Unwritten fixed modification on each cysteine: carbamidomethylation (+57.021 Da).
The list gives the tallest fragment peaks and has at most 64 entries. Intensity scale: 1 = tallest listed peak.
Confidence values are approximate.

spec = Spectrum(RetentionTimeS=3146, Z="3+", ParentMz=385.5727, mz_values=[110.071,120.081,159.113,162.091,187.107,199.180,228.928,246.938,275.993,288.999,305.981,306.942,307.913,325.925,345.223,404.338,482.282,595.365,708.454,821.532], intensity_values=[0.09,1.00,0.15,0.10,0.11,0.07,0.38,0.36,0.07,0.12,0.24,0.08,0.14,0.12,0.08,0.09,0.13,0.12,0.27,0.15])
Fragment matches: y3 at 345.22, y4 at 482.28, y5 at 595.37, y6 at 708.45, y7 at 821.53, internal SV-CO at 159.11, internal SV at 187.11, imm(H) at 110.07, imm(F) at 120.08
Potential peptides:
* FSVLLLHGIR	very strong, 99%
Modifications: none
Monoisotopic mass: 1153.6972 Da
Error: -0.8 ppm
Matched intensity: 54%
Protein: Putative protein-lysine deacylase ABHD14B (ABHD14B, Q96IU4)
Protein positions: 33-42
Protein's organism: Homo sapiens

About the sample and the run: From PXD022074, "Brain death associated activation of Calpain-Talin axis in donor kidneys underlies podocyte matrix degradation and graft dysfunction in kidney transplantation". Source species: Homo sapiens. Conditions of this sample: run type: fraction series; material: kidney cortex biopsy, pooled; fraction: gel slice 18. Proteolysis: trypsin. Note that the instrument was Q Exactive HF.